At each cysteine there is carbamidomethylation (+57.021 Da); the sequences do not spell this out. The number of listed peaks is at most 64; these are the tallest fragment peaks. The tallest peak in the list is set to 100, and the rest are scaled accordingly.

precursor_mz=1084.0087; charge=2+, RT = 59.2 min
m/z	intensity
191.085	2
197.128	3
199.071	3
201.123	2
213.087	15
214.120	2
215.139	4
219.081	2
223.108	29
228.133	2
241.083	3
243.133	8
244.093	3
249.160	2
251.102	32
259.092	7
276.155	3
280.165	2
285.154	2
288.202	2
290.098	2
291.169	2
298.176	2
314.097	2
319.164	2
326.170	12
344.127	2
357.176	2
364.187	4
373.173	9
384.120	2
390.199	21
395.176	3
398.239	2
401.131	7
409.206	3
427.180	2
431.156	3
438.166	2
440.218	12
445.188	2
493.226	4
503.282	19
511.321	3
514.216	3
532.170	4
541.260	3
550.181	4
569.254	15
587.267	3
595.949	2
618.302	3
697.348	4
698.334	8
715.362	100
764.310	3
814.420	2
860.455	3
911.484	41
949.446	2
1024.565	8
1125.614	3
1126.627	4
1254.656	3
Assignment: SYIESDSMETLPVPDINEK
Estimated confidence: 99%
Modifications: none | Calculated mass: 2166.0038 Da | Explained intensity: 78% | Backbone bonds with an ion: 11 of 18 | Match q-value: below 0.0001 | Taxon: Leishmania mexicana | Measured neutral mass: 2166.003 Da | Order taken from the database: S1-Y2, S5-M8, P12-V13, P14-D15, E18-K19
Interpreted peaks: 715.362 -> y6; 911.484 -> y8; 251.102 -> b2; 223.108 -> a2; 390.199 -> y3; 503.282 -> y4; 569.254 -> int(PDINE); 213.087 -> int(PD); 326.170 -> int(PDI); 373.173 -> y3-NH3; 243.133 -> int(IE); 698.334 -> y6-NH3; 1024.565 -> y9; 364.187 -> b3; 697.348 -> y6-H2O; 1126.627 -> y10 isotope; 493.226 -> b4; 215.139 -> int(TL); 764.310 -> b7-H2O; 197.128 -> int(PV); 1125.614 -> y10; 244.093 -> int(NE); 1254.656 -> y11; 409.206 -> int(PVPD); 276.155 -> y2; 290.098 -> int(SDS); 228.133 -> int(IN); 191.085 -> int(SM-CO); 357.176 -> int(INE); 219.081 -> int(SM)

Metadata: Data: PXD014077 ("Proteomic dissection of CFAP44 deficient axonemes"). Sample from Leishmania mexicana MHOM/GT/2001/U1103. The sample: strain: MHOM/GT/2001/U1103 Cas9 T7; material: flagellar skeletons (axonemes) of promastigotes; genotype: parental (Cas9 T7); extract: detergent- and salt-insoluble flagellar skeleton fraction. Digest: trypsin. Instrument used: Q Exactive. Fragmentation used: HCD.